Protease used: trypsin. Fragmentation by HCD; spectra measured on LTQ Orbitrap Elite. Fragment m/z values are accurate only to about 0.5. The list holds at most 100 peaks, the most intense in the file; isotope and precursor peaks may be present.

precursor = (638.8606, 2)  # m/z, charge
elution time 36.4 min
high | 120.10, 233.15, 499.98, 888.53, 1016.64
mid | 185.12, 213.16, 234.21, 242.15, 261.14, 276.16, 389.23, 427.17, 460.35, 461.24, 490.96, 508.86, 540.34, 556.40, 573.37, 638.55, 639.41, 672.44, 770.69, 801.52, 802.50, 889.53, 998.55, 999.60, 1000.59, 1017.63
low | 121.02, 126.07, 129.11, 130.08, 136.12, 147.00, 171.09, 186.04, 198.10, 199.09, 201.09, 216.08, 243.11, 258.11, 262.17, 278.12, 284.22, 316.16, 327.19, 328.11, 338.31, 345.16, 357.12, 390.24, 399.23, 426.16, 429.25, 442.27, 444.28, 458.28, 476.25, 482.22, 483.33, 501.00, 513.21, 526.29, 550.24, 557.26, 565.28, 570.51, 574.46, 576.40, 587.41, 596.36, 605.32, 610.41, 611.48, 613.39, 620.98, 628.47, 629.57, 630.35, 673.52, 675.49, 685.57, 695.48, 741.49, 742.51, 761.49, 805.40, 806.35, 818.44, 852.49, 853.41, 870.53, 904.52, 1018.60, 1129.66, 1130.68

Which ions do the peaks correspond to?
- 276.16: y2 +EK
- 460.35: y4 +AL
- 573.37: y5 +I
- 672.44: y6 +V
- 801.52: y7 +E
- 888.53: y8 +S
- 1016.64: y9 +Q
- 508.86: y9^2+
- 261.14: b2 +FI
- 605.32: b5 +QSE
- 129.11: y1-18
- 258.11: y2-18
- 998.55: y9-18
- 999.60: y9-17
- 499.98: y9-18^2+
- 458.28: b4-18
- 233.15: a2
- 389.23: y3 or b3
- 461.24: y4 iso1
- 574.46: y5 iso1
- 673.52: y6 iso1
- 802.50: y7 iso1
- 889.53: y8 iso1
- 1000.59: y9-17 iso1
- 1017.63: y9 iso1

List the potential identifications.
FIQSEVIALEK
Estimated confidence: firm

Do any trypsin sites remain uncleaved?
It has none.

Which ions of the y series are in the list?
y2, y4, y5, y6, y7, y8 and y9.

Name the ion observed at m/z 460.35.
The annotation at m/z 460.35 is y4, which stands for the last 4 residues (ALEK), charge 1+.